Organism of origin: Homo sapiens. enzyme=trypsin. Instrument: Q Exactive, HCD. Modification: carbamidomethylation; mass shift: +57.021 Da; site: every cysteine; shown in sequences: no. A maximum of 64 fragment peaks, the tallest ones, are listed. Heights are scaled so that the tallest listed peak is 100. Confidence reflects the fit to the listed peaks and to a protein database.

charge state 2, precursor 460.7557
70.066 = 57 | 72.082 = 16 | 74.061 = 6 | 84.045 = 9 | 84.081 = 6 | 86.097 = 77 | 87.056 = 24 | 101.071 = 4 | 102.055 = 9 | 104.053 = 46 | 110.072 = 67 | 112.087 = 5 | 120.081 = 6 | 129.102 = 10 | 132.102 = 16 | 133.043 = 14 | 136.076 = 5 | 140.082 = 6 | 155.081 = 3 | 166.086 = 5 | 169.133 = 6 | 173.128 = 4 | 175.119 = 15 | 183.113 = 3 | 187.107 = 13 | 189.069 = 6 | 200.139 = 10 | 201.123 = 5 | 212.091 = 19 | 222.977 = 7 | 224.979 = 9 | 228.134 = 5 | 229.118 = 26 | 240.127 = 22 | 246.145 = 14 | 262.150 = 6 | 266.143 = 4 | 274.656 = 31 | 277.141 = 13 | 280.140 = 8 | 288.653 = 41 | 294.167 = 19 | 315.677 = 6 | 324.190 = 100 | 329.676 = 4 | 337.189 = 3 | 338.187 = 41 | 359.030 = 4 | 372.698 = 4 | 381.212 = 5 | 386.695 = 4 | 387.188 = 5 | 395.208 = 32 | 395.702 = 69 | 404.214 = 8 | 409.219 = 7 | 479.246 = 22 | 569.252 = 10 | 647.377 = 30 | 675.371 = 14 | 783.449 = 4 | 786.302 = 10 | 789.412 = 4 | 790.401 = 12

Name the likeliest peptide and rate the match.
1. HRQGPVNL 99%

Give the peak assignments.
* 132.102 = y1
* 246.145 = y2
* 783.449 = y7
* 294.167 = b2
* 479.246 = b4
* 240.127 = b4²⁺
* 288.653 = b5²⁺
* 675.371 = b6
* 338.187 = b6²⁺
* 789.412 = b7
* 395.208 = b7²⁺
* 228.134 = y2-H2O
* 229.118 = y2-NH3
* 277.141 = b2-NH3
* 404.214 = b3-H2O
* 280.140 = b5-NH3²⁺
* 329.676 = b6-NH3²⁺
* 386.695 = b7-NH3²⁺
* 647.377 = a6
* 155.081 = GP internal
* 70.066 = imm(P)
* 72.082 = imm(V)
* 84.045 = imm(Q-NH3)
* 86.097 = imm(L/I)
* 87.056 = imm(N)
* 101.071 = imm(Q)
* 110.072 = imm(H)
* 112.087 = imm(R-NH3)

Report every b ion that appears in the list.
b2, b4, b5, b6 and b7.

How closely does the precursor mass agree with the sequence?
Error -2.1 ppm vs. calculated m/z 460.7567.

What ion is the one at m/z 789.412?
m/z: 789.412 | Ion: b7 | Description: the first 7 residues (HRQGPVN), charge 1+